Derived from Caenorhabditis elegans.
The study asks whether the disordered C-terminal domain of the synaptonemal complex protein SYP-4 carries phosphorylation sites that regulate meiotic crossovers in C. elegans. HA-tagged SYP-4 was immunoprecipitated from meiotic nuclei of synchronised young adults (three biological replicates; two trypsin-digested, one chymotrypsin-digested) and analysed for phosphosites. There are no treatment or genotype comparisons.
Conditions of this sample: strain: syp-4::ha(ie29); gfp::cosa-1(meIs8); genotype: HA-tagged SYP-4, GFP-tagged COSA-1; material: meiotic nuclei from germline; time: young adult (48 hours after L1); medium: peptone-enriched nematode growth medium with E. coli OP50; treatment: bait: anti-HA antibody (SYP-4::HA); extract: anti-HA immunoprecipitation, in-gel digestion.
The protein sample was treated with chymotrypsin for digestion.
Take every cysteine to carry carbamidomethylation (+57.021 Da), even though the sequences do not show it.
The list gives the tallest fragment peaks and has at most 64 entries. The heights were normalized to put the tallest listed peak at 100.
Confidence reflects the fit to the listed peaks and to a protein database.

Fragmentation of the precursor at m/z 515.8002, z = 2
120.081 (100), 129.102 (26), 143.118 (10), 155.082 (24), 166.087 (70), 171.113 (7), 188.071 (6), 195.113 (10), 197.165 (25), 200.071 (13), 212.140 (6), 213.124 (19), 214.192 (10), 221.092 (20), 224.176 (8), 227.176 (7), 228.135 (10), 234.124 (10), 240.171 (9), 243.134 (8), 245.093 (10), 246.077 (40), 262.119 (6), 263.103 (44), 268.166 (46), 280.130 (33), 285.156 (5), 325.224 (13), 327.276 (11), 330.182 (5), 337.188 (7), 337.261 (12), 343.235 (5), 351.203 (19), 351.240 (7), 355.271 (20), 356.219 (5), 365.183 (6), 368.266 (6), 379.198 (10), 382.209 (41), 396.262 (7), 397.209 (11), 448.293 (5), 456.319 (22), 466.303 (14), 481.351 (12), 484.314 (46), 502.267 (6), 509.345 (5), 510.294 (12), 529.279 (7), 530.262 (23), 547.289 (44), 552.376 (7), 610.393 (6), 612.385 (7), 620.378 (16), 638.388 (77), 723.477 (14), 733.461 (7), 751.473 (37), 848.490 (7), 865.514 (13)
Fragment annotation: 166.09: y1 +F | 280.13: y2 +N | 547.29: y5 +PGL | 355.27: b3 +KIL | 484.31: b4 +E | 638.39: b6 +PG | 751.47: b7 +L | 865.51: b8 +N | 262.12: y2-H2O | 263.10: y2-NH3 | 530.26: y5-NH3 | 224.18: b2-H2O | 337.26: b3-H2O | 466.30: b4-H2O | 620.38: b6-H2O | 733.46: b7-H2O | 848.49: b8-NH3 | 214.19: a2 | 327.28: a3 | 456.32: a4 | 610.39: a6 | 723.48: a7 | 143.12: GL-CO internal | 155.08: PG internal | 171.11: GL internal | 227.18: IL internal | 228.14: LN internal | 243.13: LE internal | 268.17: PGL internal | 285.16: GLN internal | 356.22: ILE internal | 382.21: PGLN internal | 397.21: LEPG internal | 120.08: immonium F
Peptide: KILEPGLNF
ID confidence: firm, 99%
Other contenders: n/a
Mods: none
Mass error: -0.0 ppm
Intensity explained: 70%
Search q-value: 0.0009
From protein: Stomatin-like protein stl-1 (stl-1, H2FLJ1)
Taxon: Caenorhabditis elegans
Observed mass: 1029.586 Da